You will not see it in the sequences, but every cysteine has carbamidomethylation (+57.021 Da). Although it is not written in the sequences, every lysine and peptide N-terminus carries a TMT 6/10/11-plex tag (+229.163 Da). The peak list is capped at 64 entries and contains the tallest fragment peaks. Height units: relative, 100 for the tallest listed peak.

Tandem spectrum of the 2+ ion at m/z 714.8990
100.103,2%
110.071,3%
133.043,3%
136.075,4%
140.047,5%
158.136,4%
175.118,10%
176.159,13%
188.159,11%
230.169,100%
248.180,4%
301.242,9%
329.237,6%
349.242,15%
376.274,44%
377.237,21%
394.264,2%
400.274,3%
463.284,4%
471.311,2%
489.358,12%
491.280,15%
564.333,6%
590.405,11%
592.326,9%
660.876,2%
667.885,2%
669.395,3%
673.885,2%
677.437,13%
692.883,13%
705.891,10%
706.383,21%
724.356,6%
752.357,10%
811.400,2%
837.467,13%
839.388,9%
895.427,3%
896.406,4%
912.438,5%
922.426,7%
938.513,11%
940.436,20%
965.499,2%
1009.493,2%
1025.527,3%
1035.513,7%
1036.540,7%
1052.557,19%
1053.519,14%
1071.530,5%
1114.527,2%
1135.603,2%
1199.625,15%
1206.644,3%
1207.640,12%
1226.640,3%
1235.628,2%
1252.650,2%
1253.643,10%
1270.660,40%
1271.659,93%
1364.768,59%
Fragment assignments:
- 376.27: y1 +K
- 489.36: y2 +I
- 590.41: y3 +T
- 677.44: y4 +S
- 837.47: y5 +C
- 938.51: y6 +T
- 1052.56: y7 +N
- 377.24: b1 +F
- 491.28: b2 +N
- 592.33: b3 +T
- 752.36: b4 +C
- 839.39: b5 +S
- 940.44: b6 +T
- 1053.52: b7 +I
- 922.43: b6-H2O
- 1035.51: b7-H2O
- 349.24: a1
- 463.28: a2
- 564.33: a3
- 912.44: a6
- 1025.53: a7
- 705.89: precursor-H2O^2
- 706.38: precursor-NH3^2
- 133.04: imm. C(cam)
- 230.17: cleaved tag
Hits:
1. FNTCSTIK, 0.99
Formula: C57[13C]8H107N13[15N]2O18S | Calculated mass: 1427.7848 Da | Explained intensity: 52% | Protein: 116 kDa U5 small nuclear ribonucleoprotein component (NEMVEDRAFT_v1g189775, A7SGZ8) | Position in protein: 585-592 | Protein's organism: Nematostella vectensis | Precursor neutral mass: 1427.783 Da | Order not shown by the fragments: none

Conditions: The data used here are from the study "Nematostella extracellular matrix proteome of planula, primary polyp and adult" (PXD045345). Species: Nematostella vectensis. Conditions of this sample: material: decellularized mesoglea (extracellular matrix). Protein cleavage by trypsin. Acquired on Q Exactive.